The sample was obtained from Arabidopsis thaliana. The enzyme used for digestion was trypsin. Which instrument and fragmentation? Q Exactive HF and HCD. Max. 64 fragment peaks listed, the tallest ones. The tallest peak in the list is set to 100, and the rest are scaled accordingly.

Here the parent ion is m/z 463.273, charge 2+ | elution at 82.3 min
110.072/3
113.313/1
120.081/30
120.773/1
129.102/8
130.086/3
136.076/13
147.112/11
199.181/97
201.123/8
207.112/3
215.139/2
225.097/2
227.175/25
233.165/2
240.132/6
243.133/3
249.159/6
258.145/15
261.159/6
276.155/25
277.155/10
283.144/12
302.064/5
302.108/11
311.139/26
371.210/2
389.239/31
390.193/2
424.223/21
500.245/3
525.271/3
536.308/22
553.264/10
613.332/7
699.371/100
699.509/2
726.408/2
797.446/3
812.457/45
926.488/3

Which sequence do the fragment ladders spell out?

Neutral mass 924.531 Da (precursor m/z 463.273, 2+).

Reading the y ions from the C-terminus, with water plus a proton (19.018) as the start:
y1 147.112: +128.094 = K
y2 276.155: +129.043 = E
y3 389.239: +113.084 = L/I
y4 536.308: +147.069 = F
y5 699.371: +163.063 = Y
y6 812.457: +113.086 = L/I
Intact peptide (MH+) less the final y ion: 113.08 = L/I

The peptide in the match is ILYFLEK, at 924.532 Da by calculation. Note that the steps do not separate L from I.

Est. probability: 99%
What each peak is: y5 at 699.371, a2 at 199.181, y6 at 812.457, y3 at 389.239, F immonium at 120.081, YF internal at 311.139, b2 at 227.175, y2 at 276.155, y4 at 536.308, LYF internal at 424.223, y2-H2O at 258.145, Y immonium at 136.076, YF-CO internal at 283.144, y1 at 147.112, YFLE internal at 553.264, LY internal at 277.155, y1-H2O at 129.102, FL internal at 261.159, LY-CO internal at 249.159, LE internal at 243.133, y1-NH3 at 130.086, FL-CO internal at 233.165, LE-CO internal at 215.139
Another precursor seems to contribute: FSDIEALIESHK [z=3] - y4 at 500.245, y5 at 613.332, y7 at 797.446, y8 at 926.488